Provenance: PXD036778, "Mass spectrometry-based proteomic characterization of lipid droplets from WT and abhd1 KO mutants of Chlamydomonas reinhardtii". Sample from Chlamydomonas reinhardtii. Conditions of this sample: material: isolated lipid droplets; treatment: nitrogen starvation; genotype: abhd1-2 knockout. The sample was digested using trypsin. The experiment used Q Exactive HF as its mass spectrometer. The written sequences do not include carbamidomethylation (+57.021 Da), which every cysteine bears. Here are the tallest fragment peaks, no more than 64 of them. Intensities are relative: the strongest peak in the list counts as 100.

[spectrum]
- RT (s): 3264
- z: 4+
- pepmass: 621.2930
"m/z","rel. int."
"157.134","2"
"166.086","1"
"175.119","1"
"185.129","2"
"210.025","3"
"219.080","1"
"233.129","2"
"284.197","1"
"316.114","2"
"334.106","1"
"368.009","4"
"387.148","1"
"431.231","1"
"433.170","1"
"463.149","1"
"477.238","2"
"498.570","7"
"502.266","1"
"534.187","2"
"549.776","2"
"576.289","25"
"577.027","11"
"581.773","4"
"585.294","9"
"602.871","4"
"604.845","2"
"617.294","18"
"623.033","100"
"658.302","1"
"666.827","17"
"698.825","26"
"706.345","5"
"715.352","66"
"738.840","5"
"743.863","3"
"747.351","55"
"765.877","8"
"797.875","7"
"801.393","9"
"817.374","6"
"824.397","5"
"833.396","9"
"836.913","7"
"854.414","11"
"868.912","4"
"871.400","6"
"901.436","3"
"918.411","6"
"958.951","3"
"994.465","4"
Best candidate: ALVM[Oxidation]ADEAATPYAARPM[Oxidation]DHYTR (99%)
Mods: oxidation on M4 and oxidation on M17
Mass error: +0.5 ppm
Intensity explained: 62%
Backbone bonds with an ion: 13 of 21
Species: Chlamydomonas reinhardtii
Measured neutral mass: 2481.143 Da
Residues the ladder does not order: A1-L2, Y12-A13, A14-D18, H19-T21
Labelled peaks: {"175.119": "y1", "576.289": "y4", "581.773": "y9(2+)", "698.825": "y11(2+)", "747.351": "y12(2+)", "498.570": "y12(3+)", "797.875": "y13(2+)", "833.396": "y14(2+)", "868.912": "y15(2+)", "185.129": "b2", "284.197": "b3", "431.231": "b4", "502.266": "b5", "617.294": "b6", "817.374": "b8", "871.400": "y7-CH4SO", "549.776": "y9-CH4SO(2+)", "666.827": "y11-CH4SO(2+)", "715.352": "y12-CH4SO(2+)", "738.840": "y12-NH3(2+)", "765.877": "y13-CH4SO(2+)", "801.393": "y14-CH4SO(2+)", "836.913": "y15-CH4SO(2+)", "157.134": "a2", "316.114": "internal ADE", "334.106": "internal M[Oxidation]AD", "387.148": "internal ADEA", "463.149": "internal M[Oxidation]ADE"}